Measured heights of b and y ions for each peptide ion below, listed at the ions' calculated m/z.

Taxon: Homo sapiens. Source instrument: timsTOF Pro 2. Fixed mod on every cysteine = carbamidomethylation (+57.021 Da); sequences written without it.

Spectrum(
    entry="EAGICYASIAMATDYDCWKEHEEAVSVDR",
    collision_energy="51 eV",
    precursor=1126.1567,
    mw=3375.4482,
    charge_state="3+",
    mz=[1206.515,585.773,531.223,646.352,1342.092,1105.476,1069.958,775.394,765.324,1263.057,694.286,1041.496,1306.573,258.108],
    intensity=[100,84,81,76,76,73,64,61,56,50,50,46,44,36],
    assignment=["y20^2+","y10^2+","b5","y6","y23^2+","y18^2+","y17^2+","y7","b7","y21^2+","b6","y9","y22^2+","b3"]
)

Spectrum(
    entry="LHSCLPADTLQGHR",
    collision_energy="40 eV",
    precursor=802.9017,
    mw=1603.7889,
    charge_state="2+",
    mz=[611.297,498.213,897.454,1354.653,994.506,1108.546,1107.591,1267.621,826.417,711.390],
    intensity=[100,78,78,75,67,55,50,49,39,36],
    assignment=["b5","b4","y8","y12","y9","b10","y10","y11","y7","y6"]
)

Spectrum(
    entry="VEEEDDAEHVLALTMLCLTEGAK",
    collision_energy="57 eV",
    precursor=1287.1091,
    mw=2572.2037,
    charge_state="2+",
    mz=[229.118,1054.396,788.294,1153.464,618.346,404.214,1266.548,778.376,1236.633,1337.586,1420.754,358.161,1307.670,891.460],
    intensity=[100,78,75,70,61,54,44,44,44,36,29,26,21,14],
    assignment=["b2","b9","b7","b10","y6","y4","b11","y7","y11","b12","y13","b3","y12","y8"]
)

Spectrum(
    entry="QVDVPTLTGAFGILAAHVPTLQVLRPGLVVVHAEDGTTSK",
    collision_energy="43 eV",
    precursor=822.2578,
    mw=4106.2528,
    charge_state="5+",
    mz=[737.331,808.368,473.217,493.262,1277.211,640.330,442.230,939.526,1348.248,1208.682,572.286,1159.147,982.520,343.161,1186.610,1312.730,945.427],
    intensity=[100,77,63,58,55,51,50,42,41,37,36,35,35,35,26,24,20],
    assignment=["y7","y8","y9^2+","y5","y24^2+","b6","b4","y18^2+","y26^2+","y23^2+","y11^2+","y22^2+","b10","b3","b12","y25^2+","y9"]
)

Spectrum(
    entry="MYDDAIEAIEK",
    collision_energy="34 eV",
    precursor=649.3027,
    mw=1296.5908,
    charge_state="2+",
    mz=[1003.494,460.277,773.440,410.138,589.319,525.165,888.467,1166.558,276.155,596.202,909.366,295.111,702.403,389.239],
    intensity=[100,95,79,74,56,51,49,44,44,42,41,38,33,29],
    assignment=["y9","y4","y7","b3","y5","b4","y8","y10","y2","b5","b8","b2","y6","y3"]
)

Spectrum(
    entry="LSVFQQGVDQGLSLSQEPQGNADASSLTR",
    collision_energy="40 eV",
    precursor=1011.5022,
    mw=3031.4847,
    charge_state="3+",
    mz=[820.416,608.799,1293.623,1216.592,934.459,1087.520,575.319,859.467,560.273,1472.774,1272.658,991.480,703.377,1165.565,634.352,1159.574,447.260,760.399,1102.553],
    intensity=[100,92,67,66,64,60,55,53,49,48,46,45,43,40,37,35,31,30,24],
    assignment=["y8","y12^2+","y25^2+","y12","y9","y21^2+","b5","b8","y11^2+","b14","b12","y10","b6","y23^2+","y6","b11","b4","b7","b10"]
)

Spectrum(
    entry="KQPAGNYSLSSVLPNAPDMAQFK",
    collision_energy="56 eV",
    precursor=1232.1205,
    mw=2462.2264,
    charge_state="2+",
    mz=[624.317,1232.627,836.397,907.434,1118.530,759.378,1046.526],
    intensity=[100,85,40,39,38,33,17],
    assignment=["y5","b12","y7","y8","y10","b7","b10"]
)

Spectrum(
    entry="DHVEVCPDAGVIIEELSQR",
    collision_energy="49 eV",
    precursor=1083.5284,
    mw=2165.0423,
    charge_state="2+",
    mz=[740.303,987.547,481.204,761.379,632.336,1405.678,952.383,1426.754,1080.442,580.273],
    intensity=[100,92,85,76,61,47,46,38,20,15],
    assignment=["b6","y8","b4","y6","y5","b13","b8","y13","b10","b5"]
)

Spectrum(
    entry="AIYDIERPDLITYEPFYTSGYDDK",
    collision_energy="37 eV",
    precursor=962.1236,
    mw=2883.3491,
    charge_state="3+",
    mz=[597.251,1192.516,596.761,793.338,861.446,948.395,700.875,684.284,377.167,785.331,846.928,968.988,1073.526,1186.610,1400.742,540.230,650.351,1563.805,593.809,1585.669,576.303,1269.090,705.345,1299.694,1321.558],
    intensity=[100,69,59,56,54,54,52,51,49,48,44,42,42,40,36,33,30,27,26,25,20,20,19,12,12],
    assignment=["y5","y10","y10^2+","y13^2+","b7","y8","b12^2+","y6","y3","y7","b14^2+","b16^2+","b9","b10","b12","y4","b11^2+","b13","b10^2+","y13","b5","y21^2+","b6","b11","y11"]
)

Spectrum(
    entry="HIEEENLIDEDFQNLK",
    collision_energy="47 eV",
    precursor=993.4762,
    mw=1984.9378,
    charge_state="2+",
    mz=[1093.516,752.321,893.436,1008.463,251.150,978.489,865.405,649.367,1121.547,638.278,1477.717,764.394,380.193,502.298,1612.713,509.235,1222.559,1348.674,374.240,1234.631,1606.760,1337.586,260.197,1484.654],
    intensity=[100,92,91,84,77,72,69,65,64,62,42,38,38,37,31,30,29,27,26,26,22,21,20,16],
    assignment=["b9","b6","y7","y8","b2","b8","b7","y5","y9","b5","y12","y6","b3","y4","b13","b4","b10","y11","y3","y10","y13","b11","y2","b12"]
)

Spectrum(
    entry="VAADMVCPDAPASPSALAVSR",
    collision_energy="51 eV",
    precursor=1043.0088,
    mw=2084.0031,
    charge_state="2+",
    mz=[357.177,488.217,587.286,747.316,432.257,1055.584,616.378,1126.621,1030.433,887.495,1127.486,545.341,800.462,703.410,1241.648,1338.701],
    intensity=[100,96,87,80,75,68,63,63,61,58,58,52,52,31,27,18],
    assignment=["b4","b5","b6","b7","y4","y11","y6","y12","b10","y9","b11","y5","y8","y7","y13","y14"]
)